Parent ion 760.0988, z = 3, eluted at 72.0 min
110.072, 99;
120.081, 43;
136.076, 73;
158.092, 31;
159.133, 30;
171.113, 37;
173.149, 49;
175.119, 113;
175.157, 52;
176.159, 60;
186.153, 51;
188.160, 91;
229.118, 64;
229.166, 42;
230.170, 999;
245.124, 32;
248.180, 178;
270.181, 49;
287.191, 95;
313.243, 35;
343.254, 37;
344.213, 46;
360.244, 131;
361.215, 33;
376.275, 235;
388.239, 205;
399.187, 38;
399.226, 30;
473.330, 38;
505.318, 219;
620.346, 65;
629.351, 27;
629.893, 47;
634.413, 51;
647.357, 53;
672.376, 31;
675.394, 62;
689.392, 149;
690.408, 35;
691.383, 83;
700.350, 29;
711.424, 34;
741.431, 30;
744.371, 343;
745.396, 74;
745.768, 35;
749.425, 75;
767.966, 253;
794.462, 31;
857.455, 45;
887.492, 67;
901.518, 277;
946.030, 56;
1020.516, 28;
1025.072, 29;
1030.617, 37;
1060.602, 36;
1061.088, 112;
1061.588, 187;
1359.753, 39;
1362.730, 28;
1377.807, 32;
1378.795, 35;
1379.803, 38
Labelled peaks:
m/z 376.275: y1
m/z 505.318: y2
m/z 620.346: y3
m/z 691.383: y4
m/z 901.518: y6
m/z 629.893: y7++
m/z 711.424: y8++
m/z 767.966: y9++
m/z 946.030: y13++
m/z 287.191: b1
m/z 388.239: b2
m/z 629.351: b5
m/z 744.371: b6
m/z 857.455: b7
m/z 1020.516: b8
m/z 689.392: b9++
m/z 794.462: b11++
m/z 887.492: b13++
m/z 360.244: a2
m/z 229.118: int N[+0.9840]L
m/z 634.413: int LYK[+229.1629]
m/z 136.076: imm. Y
m/z 230.170: intact tag
First choice: [+229.1629]-GTPSGN[+0.9840]LYK[+229.1629]PLADEK[+229.1629]
Reliability: confident
Molecular formula: C94[13C]12H171N20[15N]3O31 | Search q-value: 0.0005 | Measured neutral mass: 2277.275 Da

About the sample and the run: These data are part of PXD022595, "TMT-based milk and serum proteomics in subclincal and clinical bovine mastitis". Sample origin: Bos taurus. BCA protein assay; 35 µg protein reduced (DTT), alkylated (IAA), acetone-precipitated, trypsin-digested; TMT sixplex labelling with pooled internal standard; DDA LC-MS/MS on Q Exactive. Protein cleavage by trypsin. The experiment used Q Exactive as its mass spectrometer.